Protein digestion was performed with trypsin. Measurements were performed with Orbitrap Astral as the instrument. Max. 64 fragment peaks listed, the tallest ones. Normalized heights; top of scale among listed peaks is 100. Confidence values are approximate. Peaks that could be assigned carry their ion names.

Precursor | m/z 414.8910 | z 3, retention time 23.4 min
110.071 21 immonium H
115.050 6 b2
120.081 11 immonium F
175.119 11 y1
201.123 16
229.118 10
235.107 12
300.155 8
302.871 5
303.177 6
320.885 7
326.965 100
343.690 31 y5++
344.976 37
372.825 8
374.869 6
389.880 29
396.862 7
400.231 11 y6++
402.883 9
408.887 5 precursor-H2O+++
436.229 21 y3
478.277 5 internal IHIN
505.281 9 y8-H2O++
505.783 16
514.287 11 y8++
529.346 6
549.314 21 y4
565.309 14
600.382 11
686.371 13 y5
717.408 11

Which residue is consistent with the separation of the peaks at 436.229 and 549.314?
Between the peaks lies a gap of 113.085, matching leucine or isoleucine (L/I), for which the residue mass is 113.084.

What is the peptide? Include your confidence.
GGTEVIHINFR
Match probability: 99%
Next best: none found

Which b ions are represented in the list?
b2.

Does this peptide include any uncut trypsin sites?
It has none.

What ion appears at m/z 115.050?
The ion b2 accounts for m/z 115.050: the first 2 residues (GG), charge 1+.